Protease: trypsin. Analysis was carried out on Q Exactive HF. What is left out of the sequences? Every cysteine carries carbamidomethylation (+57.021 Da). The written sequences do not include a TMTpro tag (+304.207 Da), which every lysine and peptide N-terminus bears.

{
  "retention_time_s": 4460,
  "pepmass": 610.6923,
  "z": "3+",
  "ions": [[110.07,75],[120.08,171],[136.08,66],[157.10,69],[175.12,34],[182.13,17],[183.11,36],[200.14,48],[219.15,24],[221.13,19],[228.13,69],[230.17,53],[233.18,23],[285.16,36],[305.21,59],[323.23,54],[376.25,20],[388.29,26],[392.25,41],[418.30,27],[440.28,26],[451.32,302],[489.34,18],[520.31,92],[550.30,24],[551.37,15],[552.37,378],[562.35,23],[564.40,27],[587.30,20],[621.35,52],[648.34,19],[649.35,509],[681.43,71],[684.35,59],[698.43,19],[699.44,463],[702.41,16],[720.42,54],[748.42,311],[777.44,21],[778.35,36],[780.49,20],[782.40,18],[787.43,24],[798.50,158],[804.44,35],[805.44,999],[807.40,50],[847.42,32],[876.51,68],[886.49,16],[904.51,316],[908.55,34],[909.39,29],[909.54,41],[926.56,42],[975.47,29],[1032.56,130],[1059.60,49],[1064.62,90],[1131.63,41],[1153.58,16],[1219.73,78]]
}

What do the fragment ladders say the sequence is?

Precursor: m/z 610.6923; charge: 3+; neutral mass: 1829.055 Da.

y series, reading in from the C-terminus, initial value water plus a proton (19.018):
y1 451.32: +432.30 = K(+304.21)
y2 552.37: +101.05 = T
y3 699.44: +147.07 = F
y4 798.50: +99.06 = V
y5 926.56: +128.06 = Q
Last y ion to MH+: 903.50 = a gap, left open

b ladder, starting at 1.007 for a proton, read from the N-terminus:
b1 392.25: +391.24 = S with the terminal +304.21
b2 520.31: +128.06 = Q
b3 649.35: +129.04 = E
b4 748.42: +99.07 = V
b5 805.44: +57.02 = G
b6 904.51: +99.07 = V
b7 1032.56: +128.05 = Q
b8 1131.63: +99.07 = V
Last b ion to MH+ minus water: 680.42 = a gap, left open

It matches SQEVGVQVFTK, which is 1829.054 Da by calculation.

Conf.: confident
Ion assignments:
805.44: b5
649.35: b3
699.44: y3
552.37: y2
904.51: b6
748.42: b4
451.32: y1
120.08: F immonium
798.50: y4
1032.56: b7
520.31: b2
681.43: y3-H2O
157.10: int. VG
228.13: int. VQ
876.51: a6
305.21: whole tag
720.42: a4
621.35: a3
200.14: int. VQ-CO
926.56: y5
392.25: b1
1131.63: b8
909.54: y5-NH3
285.16: int. GVQ
908.55: y5-H2O
787.43: b5-H2O
777.44: a5
780.49: y4-H2O
886.49: b6-H2O